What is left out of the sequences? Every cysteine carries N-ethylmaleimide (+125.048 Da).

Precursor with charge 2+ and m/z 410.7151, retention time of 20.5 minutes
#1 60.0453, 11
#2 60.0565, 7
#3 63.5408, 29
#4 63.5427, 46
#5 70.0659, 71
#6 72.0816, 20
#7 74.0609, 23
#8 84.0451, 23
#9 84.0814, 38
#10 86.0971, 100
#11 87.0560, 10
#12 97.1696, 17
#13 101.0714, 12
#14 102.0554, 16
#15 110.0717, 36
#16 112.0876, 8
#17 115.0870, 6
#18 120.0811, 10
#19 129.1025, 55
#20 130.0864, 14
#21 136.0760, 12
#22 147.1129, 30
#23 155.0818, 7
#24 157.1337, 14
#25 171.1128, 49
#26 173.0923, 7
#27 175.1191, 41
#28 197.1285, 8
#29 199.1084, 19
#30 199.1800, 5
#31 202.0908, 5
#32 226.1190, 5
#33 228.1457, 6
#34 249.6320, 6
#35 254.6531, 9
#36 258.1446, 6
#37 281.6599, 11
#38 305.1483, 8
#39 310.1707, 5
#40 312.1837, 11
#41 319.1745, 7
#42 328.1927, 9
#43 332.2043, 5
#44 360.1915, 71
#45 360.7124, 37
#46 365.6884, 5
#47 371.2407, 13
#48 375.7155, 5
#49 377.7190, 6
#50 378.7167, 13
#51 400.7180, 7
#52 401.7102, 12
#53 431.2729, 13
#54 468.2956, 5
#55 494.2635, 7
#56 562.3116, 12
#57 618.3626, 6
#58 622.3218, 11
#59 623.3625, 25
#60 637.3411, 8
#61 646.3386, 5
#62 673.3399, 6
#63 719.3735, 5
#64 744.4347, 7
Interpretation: TPQSLM(+15.99)K
Posterior probability: 98%
Share of listed intensity explained: 51%; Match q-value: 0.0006
Fragment assignments: 60.0453 [S immonium] | 70.0659 [P immonium] | 74.0609 [a1] | 84.0451 [Q-NH3 immonium] | 84.0814 [K-NH3 immonium] | 86.0971 [L/I immonium] | 101.0714 [Q immonium] | 129.1025 [y1-H2O] | 130.0864 [y1-NH3] | 147.1129 [y1] | 171.1128 [a2] | 199.1084 [b2] | 328.1927 [y6-CH4SO(2+)] | 360.1915 [y6(2+)] | 378.7167 [p-CH4SO(2+)] | 401.7102 [p-H2O(2+)] | 494.2635 [y4] | 622.3218 [y5] | 719.3735 [y6]

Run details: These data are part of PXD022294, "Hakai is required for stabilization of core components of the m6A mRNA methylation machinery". The sample material stems from Drosophila melanogaster. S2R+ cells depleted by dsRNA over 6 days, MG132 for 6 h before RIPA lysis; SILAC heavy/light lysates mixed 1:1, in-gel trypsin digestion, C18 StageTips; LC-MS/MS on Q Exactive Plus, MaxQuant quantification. Recorded for this sample: strain: S2R+; material: cells; genotype: control knockdown (lacZ dsRNA). Digestion: trypsin. Acquisition: HCD on Q Exactive Plus.